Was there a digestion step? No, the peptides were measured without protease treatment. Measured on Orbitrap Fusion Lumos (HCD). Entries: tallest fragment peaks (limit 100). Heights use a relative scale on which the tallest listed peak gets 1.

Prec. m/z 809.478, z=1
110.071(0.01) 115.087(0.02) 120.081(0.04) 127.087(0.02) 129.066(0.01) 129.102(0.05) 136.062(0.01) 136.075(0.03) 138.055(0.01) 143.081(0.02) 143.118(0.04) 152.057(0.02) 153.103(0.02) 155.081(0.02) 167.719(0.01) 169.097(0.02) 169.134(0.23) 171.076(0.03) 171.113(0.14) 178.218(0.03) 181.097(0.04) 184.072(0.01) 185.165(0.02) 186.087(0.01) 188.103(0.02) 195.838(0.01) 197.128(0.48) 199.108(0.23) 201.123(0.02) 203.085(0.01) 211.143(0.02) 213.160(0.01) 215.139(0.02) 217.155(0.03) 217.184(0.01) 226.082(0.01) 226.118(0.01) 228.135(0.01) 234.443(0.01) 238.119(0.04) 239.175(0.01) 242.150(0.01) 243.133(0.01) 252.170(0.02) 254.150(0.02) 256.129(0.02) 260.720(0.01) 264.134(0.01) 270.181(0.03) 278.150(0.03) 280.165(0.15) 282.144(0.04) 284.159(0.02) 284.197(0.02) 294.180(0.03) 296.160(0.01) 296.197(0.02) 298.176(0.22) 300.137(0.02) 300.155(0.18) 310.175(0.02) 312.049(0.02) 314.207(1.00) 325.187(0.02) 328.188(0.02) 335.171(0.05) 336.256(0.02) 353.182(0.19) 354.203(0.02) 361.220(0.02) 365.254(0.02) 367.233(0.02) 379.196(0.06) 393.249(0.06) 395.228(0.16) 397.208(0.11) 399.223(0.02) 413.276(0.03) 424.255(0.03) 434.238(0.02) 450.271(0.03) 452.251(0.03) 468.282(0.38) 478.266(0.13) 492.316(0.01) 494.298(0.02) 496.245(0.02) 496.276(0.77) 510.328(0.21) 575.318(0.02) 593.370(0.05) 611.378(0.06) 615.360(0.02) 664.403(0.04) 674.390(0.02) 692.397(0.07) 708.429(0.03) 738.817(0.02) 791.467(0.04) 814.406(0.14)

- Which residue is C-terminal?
  V, valine.

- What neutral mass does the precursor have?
  Using (m/z − 1.00728) × 1, the mass is 808.471 Da.

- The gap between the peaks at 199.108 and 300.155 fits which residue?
  The difference is 101.047, which corresponds to threonine (T), residue mass 101.048.

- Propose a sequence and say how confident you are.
  TPTPVPVV
P(correct): 99%
Also possible: none close

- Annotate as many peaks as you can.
  y2 (217.155) | y3 (314.207) | y4 (413.276) | y5 (510.328) | y6 (611.378) | y7 (708.429) | b2 (199.108) | b3 (300.155) | b4 (397.208) | b5 (496.276) | b7 (692.397) | y3-18 (296.197) | y6-18 (593.370) | b4-18 (379.196) | b5-18 (478.266) | b6-18 (575.318) | b7-18 (674.390) | a2 (171.113) | a5 (468.282) | a7 (664.403) | parent-18 (791.467) | internal PV-28 (169.134) | internal PV (197.128) | internal PTP-18 (278.150) | internal TPV-18 (280.165) | internal PVP (294.180) | internal PTP (296.160) | internal TPV (298.176) | internal PVPV (393.249) | internal PTPV (395.228)

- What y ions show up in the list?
  y2, y3, y4, y5, y6 and y7.